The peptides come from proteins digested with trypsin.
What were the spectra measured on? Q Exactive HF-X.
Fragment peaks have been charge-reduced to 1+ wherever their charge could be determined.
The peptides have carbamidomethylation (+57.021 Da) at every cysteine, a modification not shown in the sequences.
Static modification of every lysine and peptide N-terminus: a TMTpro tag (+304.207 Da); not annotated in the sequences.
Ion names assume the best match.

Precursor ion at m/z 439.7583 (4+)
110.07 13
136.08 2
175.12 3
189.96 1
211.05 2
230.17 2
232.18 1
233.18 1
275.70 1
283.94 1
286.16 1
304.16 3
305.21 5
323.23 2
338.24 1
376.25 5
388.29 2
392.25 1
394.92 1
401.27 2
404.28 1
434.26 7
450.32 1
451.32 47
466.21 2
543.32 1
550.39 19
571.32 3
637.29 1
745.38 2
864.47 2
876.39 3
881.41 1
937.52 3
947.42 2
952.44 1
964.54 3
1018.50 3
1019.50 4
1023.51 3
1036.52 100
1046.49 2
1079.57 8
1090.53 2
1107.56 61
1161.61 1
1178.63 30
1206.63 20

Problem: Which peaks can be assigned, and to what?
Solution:
| m/z | ion |
|---|---|
| 451.32 | y1 +K |
| 550.39 | y2 +V |
| 275.70 | y2^2 |
| 434.26 | b1 +E |
| 571.32 | b2 +H |
| 286.16 | b2^2 |
| 864.47 | b4 +HR |
| 1036.52 | b6 +GD |
| 1107.56 | b7 +A |
| 1206.63 | b8 +V |
| 1019.50 | b6-NH3 |
| 1090.53 | b7-NH3 |
| 543.32 | a2 |
| 1079.57 | a7 |
| 1178.63 | a8 |
| 466.21 | int HRGD |
| 110.07 | immonium H |
| 305.21 | whole tag |

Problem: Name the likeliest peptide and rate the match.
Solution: EHHRGDAVVK (99%)